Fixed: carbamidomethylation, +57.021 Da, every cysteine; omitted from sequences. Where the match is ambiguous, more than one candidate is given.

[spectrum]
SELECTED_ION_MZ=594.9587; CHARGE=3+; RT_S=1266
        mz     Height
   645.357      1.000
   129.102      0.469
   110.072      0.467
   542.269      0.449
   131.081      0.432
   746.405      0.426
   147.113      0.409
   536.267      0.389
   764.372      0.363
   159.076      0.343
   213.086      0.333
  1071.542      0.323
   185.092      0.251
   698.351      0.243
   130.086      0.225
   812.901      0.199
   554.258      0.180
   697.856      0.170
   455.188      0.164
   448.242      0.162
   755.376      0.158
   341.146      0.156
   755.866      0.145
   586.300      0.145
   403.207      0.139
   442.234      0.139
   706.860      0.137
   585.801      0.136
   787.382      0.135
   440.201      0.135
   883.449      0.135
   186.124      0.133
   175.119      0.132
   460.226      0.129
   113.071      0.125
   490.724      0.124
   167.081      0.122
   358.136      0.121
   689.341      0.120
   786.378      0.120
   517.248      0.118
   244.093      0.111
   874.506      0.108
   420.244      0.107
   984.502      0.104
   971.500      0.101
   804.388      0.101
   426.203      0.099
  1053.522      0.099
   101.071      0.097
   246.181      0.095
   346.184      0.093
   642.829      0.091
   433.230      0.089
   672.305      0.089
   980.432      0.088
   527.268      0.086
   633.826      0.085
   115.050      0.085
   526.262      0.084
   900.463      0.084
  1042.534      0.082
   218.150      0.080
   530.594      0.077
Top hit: ASPDQNVSTHTPQSSVK - near certain
Monoisotopic mass: 1781.8544 Da; Matched intensity: 78%; Bonds covered: 13 of 16; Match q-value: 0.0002; Neutral mass: 1781.854 Da
Peaks accounted for: y6 645.36; y1-18 129.10; immonium H 110.07; y15^3 542.27; a2 131.08; y7 746.41; y1 147.11; y10^2 536.27; y14^2 764.37; b2 159.08; int. PD 213.09; y10 1071.54; int. SP 185.09; y13-17^2 698.35; y1-17 130.09; y15^2 812.90; int. PDQNV 554.26; y13-18^2 697.86; int. PDQN 455.19; y14-18^2 755.38; int. PDQ 341.15; y14-17^2 755.87; y11^2+i 586.30; y8^2 442.23; y13^2 706.86; y11^2 585.80; y8 883.45; int. SP-18 167.08; int. DQN 358.14; int. DQ 244.09; y4 420.24; y9 984.50; y15-17^2 804.39; y10-18 1053.52; immonium Q 101.07; y2 246.18; y12^2 642.83; y8-18^2 433.23; y10-18^2 527.27; y12-18^2 633.83

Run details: The material is from Sus scrofa domesticus. The digesting enzyme was trypsin. Instrument = Q Exactive HF; fragmentation = HCD.